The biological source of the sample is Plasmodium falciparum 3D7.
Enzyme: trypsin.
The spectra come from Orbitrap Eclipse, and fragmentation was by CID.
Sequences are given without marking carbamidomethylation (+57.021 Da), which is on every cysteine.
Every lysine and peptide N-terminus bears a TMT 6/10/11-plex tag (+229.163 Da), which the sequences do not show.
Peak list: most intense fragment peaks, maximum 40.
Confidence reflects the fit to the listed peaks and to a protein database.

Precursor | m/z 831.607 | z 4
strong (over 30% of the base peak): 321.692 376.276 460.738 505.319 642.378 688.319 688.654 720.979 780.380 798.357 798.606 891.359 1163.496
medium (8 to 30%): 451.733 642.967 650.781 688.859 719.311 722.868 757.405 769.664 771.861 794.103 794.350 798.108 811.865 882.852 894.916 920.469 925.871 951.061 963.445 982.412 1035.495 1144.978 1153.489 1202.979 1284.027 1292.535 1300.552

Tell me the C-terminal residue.
K, lysine.

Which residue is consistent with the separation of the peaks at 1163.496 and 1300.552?
A difference of 137.056 is observed; it matches histidine (H), residue mass 137.059.

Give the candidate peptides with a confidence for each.
TNTCNNNDHHNDDS(+79.97)INLDYDHEK - almost certain

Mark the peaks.
321.692 -> y3(2+), 376.276 -> y1, 451.733 -> y5-H2O(2+), 460.738 -> y5(2+), 505.319 -> y2, 642.378 -> y3, 650.781 -> b9(2+), 719.311 -> b10(2+), 720.979 -> y15(3+), 722.868 -> y10-H3PO4(2+), 757.405 -> y4, 771.861 -> y10(2+), 780.380 -> y11-H3PO4(2+), 882.852 -> b13-NH3(2+), 891.359 -> b13(2+), 894.916 -> y13-H3PO4(2+), 920.469 -> y5, 925.871 -> b14-H3PO4(2+), 963.445 -> y14-H3PO4(2+), 982.412 -> b15-H3PO4(2+), 1035.495 -> y6, 1153.489 -> b18-H3PO4(2+), 1163.496 -> b8, 1292.535 -> b20-H3PO4(2+), 1300.552 -> b9

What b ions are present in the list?
b8, b9, b10 and b13.

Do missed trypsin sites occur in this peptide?
Zero missed sites.

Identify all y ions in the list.
y1, y2, y3, y4, y5, y6, y10 and y15.

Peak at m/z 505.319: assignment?
The ion observed at m/z 505.319 is y2. It represents the last 2 residues (EK), charge 1+.